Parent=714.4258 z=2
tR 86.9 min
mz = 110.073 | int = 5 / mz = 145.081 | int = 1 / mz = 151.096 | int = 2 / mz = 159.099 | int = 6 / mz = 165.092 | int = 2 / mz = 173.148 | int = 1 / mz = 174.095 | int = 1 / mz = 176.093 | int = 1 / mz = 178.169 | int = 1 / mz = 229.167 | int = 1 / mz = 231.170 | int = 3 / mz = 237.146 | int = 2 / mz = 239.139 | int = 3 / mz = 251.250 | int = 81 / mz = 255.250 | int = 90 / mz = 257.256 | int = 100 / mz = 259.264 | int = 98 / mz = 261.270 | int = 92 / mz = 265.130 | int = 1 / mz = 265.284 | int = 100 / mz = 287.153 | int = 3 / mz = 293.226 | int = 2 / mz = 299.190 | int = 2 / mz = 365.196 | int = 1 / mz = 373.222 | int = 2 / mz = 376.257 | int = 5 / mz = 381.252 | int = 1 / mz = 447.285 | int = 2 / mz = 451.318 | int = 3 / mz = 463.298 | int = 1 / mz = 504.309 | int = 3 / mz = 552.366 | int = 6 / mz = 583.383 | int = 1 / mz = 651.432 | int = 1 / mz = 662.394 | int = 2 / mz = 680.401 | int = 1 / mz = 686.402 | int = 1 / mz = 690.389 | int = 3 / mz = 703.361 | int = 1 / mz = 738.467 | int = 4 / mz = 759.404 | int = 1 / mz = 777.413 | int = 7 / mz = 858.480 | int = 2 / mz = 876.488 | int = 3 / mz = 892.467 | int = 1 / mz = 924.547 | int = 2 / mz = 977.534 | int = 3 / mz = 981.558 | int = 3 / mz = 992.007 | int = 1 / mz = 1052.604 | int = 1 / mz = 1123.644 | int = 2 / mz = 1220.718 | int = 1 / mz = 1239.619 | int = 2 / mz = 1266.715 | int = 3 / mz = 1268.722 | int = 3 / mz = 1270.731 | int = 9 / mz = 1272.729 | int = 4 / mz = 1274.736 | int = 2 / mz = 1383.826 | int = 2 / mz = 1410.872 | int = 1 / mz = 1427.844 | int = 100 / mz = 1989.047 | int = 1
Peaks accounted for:
447.285: b2
451.318: y1
504.309: b3
552.366: y2
651.432: y3
662.394: a4
690.389: b4
738.467: y4
759.404: b5-18
777.413: b5
858.480: b6-18
876.488: b6
924.547: y5
977.534: b7
981.558: y6
1052.604: y7
1427.844: precursor
Candidate sequences:
1. [TMTpro]-AAGWSVTK[TMTpro] (confidence 90%)
Modifications: a TMTpro tag on the N-terminus and a TMTpro tag on K8
Elemental formula: C53[13C]14H108N12[15N]4O17
Monoisotopic mass: 1426.8429 Da
Error: -4.1 ppm
Intensity explained: 19%
Bond coverage: 7 of 7
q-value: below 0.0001

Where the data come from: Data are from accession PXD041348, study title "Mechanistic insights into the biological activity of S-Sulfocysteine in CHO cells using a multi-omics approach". Sample species: Cricetulus griseus. The digest was prepared with trypsin. The mass spectrometer used for acquisition was timsTOF Pro.